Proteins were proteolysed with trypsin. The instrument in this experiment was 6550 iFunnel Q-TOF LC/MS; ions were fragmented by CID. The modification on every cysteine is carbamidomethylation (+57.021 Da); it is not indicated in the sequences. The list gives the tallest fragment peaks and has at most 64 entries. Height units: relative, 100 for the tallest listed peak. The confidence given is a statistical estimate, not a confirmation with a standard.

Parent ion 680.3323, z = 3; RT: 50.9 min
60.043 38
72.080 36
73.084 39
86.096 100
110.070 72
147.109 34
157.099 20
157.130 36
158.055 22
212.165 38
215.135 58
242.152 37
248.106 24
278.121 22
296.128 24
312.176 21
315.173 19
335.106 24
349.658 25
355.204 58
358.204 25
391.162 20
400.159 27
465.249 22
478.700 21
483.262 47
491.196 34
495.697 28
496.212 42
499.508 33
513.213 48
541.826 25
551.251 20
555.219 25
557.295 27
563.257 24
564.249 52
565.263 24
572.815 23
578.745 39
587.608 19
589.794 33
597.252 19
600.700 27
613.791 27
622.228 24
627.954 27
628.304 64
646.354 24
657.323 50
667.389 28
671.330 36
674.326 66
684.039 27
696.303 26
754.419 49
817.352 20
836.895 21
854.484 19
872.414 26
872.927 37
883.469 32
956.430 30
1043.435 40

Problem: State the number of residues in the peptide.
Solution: Residue count: 19.

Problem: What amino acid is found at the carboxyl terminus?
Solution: Lysine (K)

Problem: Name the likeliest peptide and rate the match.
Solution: ASHAETTEESLESAIQHAK
Probability: 0.99

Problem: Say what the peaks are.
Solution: [(60.043, "immonium S"), (86.096, "immonium L/I"), (110.070, "immonium H"), (147.109, "y1"), (278.121, "b3-18"), (296.128, "b3"), (349.658, "b7^2"), (355.204, "y3"), (478.700, "b9^2"), (483.262, "y4"), (496.212, "b5"), (513.213, "b10-18^2"), (597.252, "b6"), (667.389, "y6"), (671.330, "y12^2"), (674.326, "prec-18^3"), (754.419, "y7"), (836.895, "y15^2"), (872.414, "y16^2"), (883.469, "y8"), (1043.435, "b10")]

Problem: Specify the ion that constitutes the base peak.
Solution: m/z 86.096: immonium L/I, the immonium ion of leucine or isoleucine.

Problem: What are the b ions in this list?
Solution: b3, b5, b6, b7, b9 and b10.

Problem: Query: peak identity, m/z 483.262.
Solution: You are looking at y4 at m/z 483.262, which corresponds to the last 4 residues (QHAK), charge 1+.